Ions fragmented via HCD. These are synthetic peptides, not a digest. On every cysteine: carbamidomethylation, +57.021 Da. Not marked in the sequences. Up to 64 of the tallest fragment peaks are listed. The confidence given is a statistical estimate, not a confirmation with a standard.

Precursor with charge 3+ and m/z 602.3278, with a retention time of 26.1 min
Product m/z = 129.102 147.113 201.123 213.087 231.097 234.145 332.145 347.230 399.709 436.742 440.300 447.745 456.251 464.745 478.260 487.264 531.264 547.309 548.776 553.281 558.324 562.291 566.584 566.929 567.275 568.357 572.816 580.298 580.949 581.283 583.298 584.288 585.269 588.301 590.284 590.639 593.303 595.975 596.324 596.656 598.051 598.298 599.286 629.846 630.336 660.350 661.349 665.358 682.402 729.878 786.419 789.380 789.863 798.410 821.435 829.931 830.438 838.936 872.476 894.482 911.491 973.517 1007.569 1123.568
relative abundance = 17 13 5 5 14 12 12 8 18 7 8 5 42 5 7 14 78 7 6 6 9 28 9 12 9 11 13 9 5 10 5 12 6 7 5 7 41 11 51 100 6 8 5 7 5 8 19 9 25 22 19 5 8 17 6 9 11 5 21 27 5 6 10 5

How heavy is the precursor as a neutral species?
1803.962 Da = 3 × (m/z − 1.00728).

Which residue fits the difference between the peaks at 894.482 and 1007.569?
The observed gap, 113.087, agrees with the residue mass of leucine or isoleucine (L/I), 113.084.

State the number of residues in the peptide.
A total of 16 residues.

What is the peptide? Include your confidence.
RLAVQNPDLHNAELSK
ID confidence: almost certain, 99%
Close rivals: -

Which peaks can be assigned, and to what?
y1 147.113, y2 234.145, y3 347.230, y5 547.309, y6 661.349, y7 798.410, y7(2+) 399.709, y8 911.491, y8(2+) 456.251, y10 1123.568, y10(2+) 562.291, b4 440.300, b5 568.357, b6 682.402, b8 894.482, b8(2+) 447.745, b9 1007.569, b10(2+) 572.816, b11(2+) 629.846, b12(2+) 665.358, b13(2+) 729.878, b14(2+) 786.419, b15(2+) 829.931, y1-18 129.102, y10-18(2+) 553.281, parent-18(3+) 596.324, parent-17(3+) 596.656, internal-LS 201.123, internal-PD 213.087, b15(2+)+i 830.438

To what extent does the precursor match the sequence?
From the calculated m/z, 602.3270, an error of +1.3 ppm follows.